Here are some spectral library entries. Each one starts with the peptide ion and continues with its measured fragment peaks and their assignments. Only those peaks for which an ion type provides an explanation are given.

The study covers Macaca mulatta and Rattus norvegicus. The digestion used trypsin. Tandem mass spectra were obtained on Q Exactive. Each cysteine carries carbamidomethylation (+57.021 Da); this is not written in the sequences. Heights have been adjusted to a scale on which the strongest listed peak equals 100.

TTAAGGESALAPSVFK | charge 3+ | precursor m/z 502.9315
115.0869 (2) <internal AA-CO>
120.0805 (8) <immonium F>
129.1022 (19) <y1-H2O>
130.0862 (23) <y1-NH3>
131.0813 (2) <internal SA-CO>
141.0658 (2) <internal SA-H2O>
141.1021 (4) <internal AP-CO>
143.0812 (2) <internal AA>
147.1126 (12) <y1>
157.1329 (13) <internal AL-CO>
159.0764 (5) <internal SA>
169.0980 (2) <internal AP>
173.0920 (2) <internal TA>
175.1074 (16) <a2>
185.0921 (23) <b2-H2O>
185.1280 (10) <internal AL>
187.0708 (5) <internal GE>
203.1023 (13) <b2>
244.0926 (6) <internal GGE>
256.1287 (18) <b3-H2O>
256.1644 (2) <internal ALA>
266.1490 (12) <internal PSV-H2O>
272.1589 (2) <internal SAL>
274.1395 (6) <b3>
276.1700 (7) <y2-H2O>
284.1604 (17) <internal PSV>
289.1698 (16) <y5++>
294.1805 (30) <y2>
315.1285 (5) <internal AGGE>
327.1648 (2) <b4-H2O>
345.1769 (6) <b4>
355.1975 (6) <internal APSV>
393.2495 (8) <y3>
431.2240 (8) <a6>
441.2094 (5) <b6-H2O>
459.2179 (2) <b6>
480.2811 (16) <y4>
559.3206 (6) <y5-H2O>
570.2494 (5) <b7-H2O>
577.3331 (100) <y5>
588.2592 (5) <b7>
630.3580 (5) <y6-H2O>
648.3701 (61) <y6>
657.2792 (19) <b8-H2O>
675.2897 (8) <b8>
728.3193 (14) <b9-H2O>
746.3276 (7) <b9>
761.4534 (35) <y7>
832.4918 (10) <y8>
919.5177 (8) <y9>
Probability: 0.99

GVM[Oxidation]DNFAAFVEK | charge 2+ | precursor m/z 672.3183
102.0552 (6) <immonium E>
120.0808 (34) <immonium F>
129.1022 (100) <a2>
130.0862 (14) <y1-NH3>
147.1125 (32) <y1>
157.0969 (31) <b2>
219.1130 (3) <internal FA>
230.0761 (2) <internal DN>
240.1331 (14) <b3-CH4SO>
247.1436 (3) <internal FV>
258.1446 (26) <y2-H2O>
262.1183 (2) <internal NF>
263.0688 (24) <internal M[Oxidation]D>
276.1544 (27) <y2>
290.1489 (9) <internal FAA>
304.1324 (16) <b3>
318.1817 (5) <internal AFV>
333.1546 (2) <internal NFA>
375.2230 (25) <y3>
376.1870 (2) <internal FVE>
389.2162 (2) <internal AAFV>
404.1926 (3) <internal NFAA>
419.1595 (3) <b4>
448.1817 (5) <internal DNFA>
516.1786 (2) <b5-NH3>
522.2921 (30) <y4>
524.1818 (7) <internal M[Oxidation]DNF>
593.3281 (28) <y5>
663.2446 (2) <b6-NH3>
664.3640 (48) <y6>
811.4324 (29) <y7>
908.4468 (2) <y8-NH3>
925.4697 (15) <y8>
1040.5017 (27) <y9>
Probability: 0.99

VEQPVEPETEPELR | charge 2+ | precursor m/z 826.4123
175.1184 (17) <y1>
201.1223 (15) <a2>
229.1177 (27) <b2>
326.1693 (29) <internal PVE>
357.1761 (13) <b3>
514.3004 (26) <y4>
682.3367 (5) <b6>
703.3515 (19) <y12-H2O++>
970.4824 (100) <y8>
1099.5239 (26) <y9>
1198.5885 (8) <y10>
1295.6451 (76) <y11>
Probability: 0.99

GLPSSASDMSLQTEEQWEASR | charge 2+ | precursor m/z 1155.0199
167.0807 (11) <internal PS-H2O>
175.1176 (26) <y1>
185.0915 (28) <internal PS>
254.1123 (31) <internal PSS-H2O>
262.1507 (24) <y2>
272.1226 (13) <internal PSS>
333.1862 (45) <y3>
343.1601 (13) <internal PSSA>
462.2290 (36) <y4>
513.2651 (8) <b6>
545.2158 (50) <internal PSSASD>
648.3058 (42) <y5>
776.3624 (33) <y6>
905.4151 (49) <y7>
1034.4355 (47) <y8>
1060.9650 (10) <y19-H2O++>
1069.9822 (14) <y19++>
1135.4946 (99) <y9>
1245.5508 (13) <y10-H2O>
1246.5294 (34) <y10-NH3>
1263.5568 (80) <y10>
1376.6544 (71) <y11>
1463.6732 (100) <y12>
1594.7214 (57) <y13>
1709.7548 (37) <y14>
1796.7605 (82) <y15>
1867.8040 (30) <y16>
1954.8455 (26) <y17>
Probability: 0.99

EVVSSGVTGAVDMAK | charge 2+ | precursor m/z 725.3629
102.0551 (14) <a1>
129.1021 (100) <y1-H2O>
130.0855 (10) <y1-NH3>
147.1125 (31) <y1>
201.1229 (92) <a2>
218.1485 (8) <y2>
228.1353 (10) <internal GAV>
229.1187 (54) <b2>
240.1333 (29) <internal GVT-H2O>
258.1465 (24) <internal GVT>
286.1396 (29) <internal AVD>
300.1887 (11) <a3>
315.1656 (15) <internal GVTG>
349.1883 (9) <y3>
464.2260 (15) <y4>
691.3471 (13) <y7>
792.3901 (66) <y8>
948.4732 (36) <y10>
1035.5107 (39) <y11>
1122.5322 (25) <y12>
1221.5938 (13) <y13>
Probability: 0.99

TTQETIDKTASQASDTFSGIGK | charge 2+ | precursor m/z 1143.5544
204.1337 (98) <y2>
258.1071 (22) <internal QE>
359.1543 (26) <internal TQE>
374.2389 (99) <y4>
460.2042 (27) <b4>
461.2697 (83) <y5>
543.2405 (73) <b5-H2O>
608.3318 (31) <y6>
656.3163 (59) <b6-H2O>
709.3867 (100) <y7>
789.3607 (34) <b7>
911.4446 (32) <y9>
982.4789 (74) <y10>
1018.5131 (26) <b9>
1089.5432 (37) <b10>
1135.0546 (27) <prec-NH3++>
1197.5770 (97) <y12>
1268.6056 (72) <y13>
1304.6296 (35) <b12>
1369.6523 (100) <y14>
1497.7415 (28) <y15>
1577.7238 (31) <b15>
1612.7761 (77) <y16>
Probability: 0.99